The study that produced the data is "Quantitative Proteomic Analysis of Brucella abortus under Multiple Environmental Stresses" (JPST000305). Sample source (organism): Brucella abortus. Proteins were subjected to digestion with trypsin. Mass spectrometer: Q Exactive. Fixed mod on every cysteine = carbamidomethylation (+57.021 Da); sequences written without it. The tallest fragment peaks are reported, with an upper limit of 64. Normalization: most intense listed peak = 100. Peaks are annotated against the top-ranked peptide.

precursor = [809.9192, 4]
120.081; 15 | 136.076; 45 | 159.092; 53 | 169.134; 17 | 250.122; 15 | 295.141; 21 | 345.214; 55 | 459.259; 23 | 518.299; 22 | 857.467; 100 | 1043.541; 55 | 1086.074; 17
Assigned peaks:
| m/z | ion |
|---|---|
| 345.214 | y3 |
| 459.259 | y4 |
| 857.467 | y8 |
| 1043.541 | y9 |
| 518.299 | b5-H2O |
| 136.076 | imm Y |
| 159.092 | imm W |
Putative peptide: EPIPVLPTVHYNMGGIPTNYWGEVLNPTK
P(correct): 0.60